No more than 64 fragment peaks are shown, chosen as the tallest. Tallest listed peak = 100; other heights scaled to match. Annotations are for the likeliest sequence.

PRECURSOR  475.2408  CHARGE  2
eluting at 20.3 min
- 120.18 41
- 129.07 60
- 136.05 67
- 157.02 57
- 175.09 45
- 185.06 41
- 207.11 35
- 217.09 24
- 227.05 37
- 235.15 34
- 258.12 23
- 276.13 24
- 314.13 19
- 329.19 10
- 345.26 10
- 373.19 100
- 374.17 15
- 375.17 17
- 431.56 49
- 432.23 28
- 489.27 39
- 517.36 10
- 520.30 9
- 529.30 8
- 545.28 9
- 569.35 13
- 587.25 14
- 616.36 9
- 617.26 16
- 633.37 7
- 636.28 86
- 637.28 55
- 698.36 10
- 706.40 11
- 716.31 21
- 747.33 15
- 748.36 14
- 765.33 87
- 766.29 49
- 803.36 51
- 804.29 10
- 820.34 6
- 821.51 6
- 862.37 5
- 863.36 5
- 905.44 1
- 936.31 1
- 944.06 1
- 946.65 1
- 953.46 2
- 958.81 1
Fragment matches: 120.18 [Imm-F], 157.02 [a2+], 175.09 [y1+], 185.06 [b2+], 258.12 [y2-H2O+], 276.13 [y2+], 314.13 [b3+], 375.17 [y3+], 431.56 [y7++], 489.27 [y4+], 636.28 [y5+], 747.33 [y6-H2O+ or a7+], 765.33 [y6+], 766.29 [y6+ isotope], 862.37 [y7+]
ID: SPEFNVTR, probability 99%
Modifications: none
Theoretical neutral mass: 948.4665 Da
Backbone bonds with an ion: 7 of 7
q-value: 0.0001
Residues whose order the peaks leave open: none

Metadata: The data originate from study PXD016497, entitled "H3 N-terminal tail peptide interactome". The sample was prepared from Xenopus laevis. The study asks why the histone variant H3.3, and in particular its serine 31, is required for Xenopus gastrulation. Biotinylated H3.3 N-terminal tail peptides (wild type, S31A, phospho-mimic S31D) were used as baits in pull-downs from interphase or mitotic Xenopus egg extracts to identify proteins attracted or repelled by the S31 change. Sample conditions: material: egg extract; extract: biotinylated H3.3 N-terminal tail peptide pull-down, streptavidin beads. Proteolytic enzyme: trypsin. Spectra were recorded on Orbitrap Fusion using HCD fragmentation. Fragments were measured at unit resolution, so match them within 0.5 m/z.